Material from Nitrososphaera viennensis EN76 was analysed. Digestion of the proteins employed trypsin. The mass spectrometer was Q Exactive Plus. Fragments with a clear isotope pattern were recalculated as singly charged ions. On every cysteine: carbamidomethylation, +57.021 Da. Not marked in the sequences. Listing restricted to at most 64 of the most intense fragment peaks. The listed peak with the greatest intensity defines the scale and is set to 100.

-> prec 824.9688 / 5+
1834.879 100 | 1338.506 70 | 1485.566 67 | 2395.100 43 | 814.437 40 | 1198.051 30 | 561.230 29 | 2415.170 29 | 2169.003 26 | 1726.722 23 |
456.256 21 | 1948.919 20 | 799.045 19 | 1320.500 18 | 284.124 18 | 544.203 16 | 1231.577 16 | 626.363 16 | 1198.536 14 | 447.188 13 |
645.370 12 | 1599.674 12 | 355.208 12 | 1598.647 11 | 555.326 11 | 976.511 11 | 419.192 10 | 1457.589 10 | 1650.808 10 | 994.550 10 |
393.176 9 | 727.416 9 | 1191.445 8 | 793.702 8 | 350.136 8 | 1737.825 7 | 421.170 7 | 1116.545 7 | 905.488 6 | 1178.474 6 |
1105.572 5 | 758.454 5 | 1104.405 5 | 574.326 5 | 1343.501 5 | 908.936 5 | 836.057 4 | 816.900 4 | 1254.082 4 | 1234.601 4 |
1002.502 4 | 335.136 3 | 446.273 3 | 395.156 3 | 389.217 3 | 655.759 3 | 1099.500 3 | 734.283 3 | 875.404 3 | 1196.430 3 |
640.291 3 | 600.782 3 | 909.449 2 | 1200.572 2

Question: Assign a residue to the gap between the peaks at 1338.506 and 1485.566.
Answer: The spacing of 147.060 matches phenylalanine (F), whose residue mass is 147.068.

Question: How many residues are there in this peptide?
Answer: Residues: 38.

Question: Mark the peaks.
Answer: 1834.879 [y18+] | 1338.506 [b12+] | 1485.566 [b13+] | 2395.100 [y23+] | 814.437 [y8+] | 1198.051 [y23++] | 561.230 [int PEGYN] | 2169.003 [y21+] | 1726.722 [b15+] | 456.256 [y4+] | 1948.919 [y19+] | 799.045 [y23+++] | 1320.500 [b12-H2O+] | 284.124 [int PEG] | 1231.577 [y12+] | 626.363 [y6+] | 447.188 [int PEGY] | 355.208 [y3+] | 1598.647 [b14+] | 555.326 [y5+] | 1650.808 [y16+] | 393.176 [a4+] | 727.416 [y7+] | 1191.445 [b11+] | 350.136 [int ADY] | 1737.825 [y17+] | 421.170 [b4+] | 1116.545 [y11+] | 1104.405 [b10+] | 908.936 [y18-H2O++] | 816.900 [y16-H2O++] | 1002.502 [y10+] | 335.136 [int GYN] | 389.217 [int FLQ] | 734.283 [b13-H2O++]

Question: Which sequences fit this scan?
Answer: AADYADMNHDSFFLQPEGYNPSGSFKDNGMSTAVTHAK (0.99)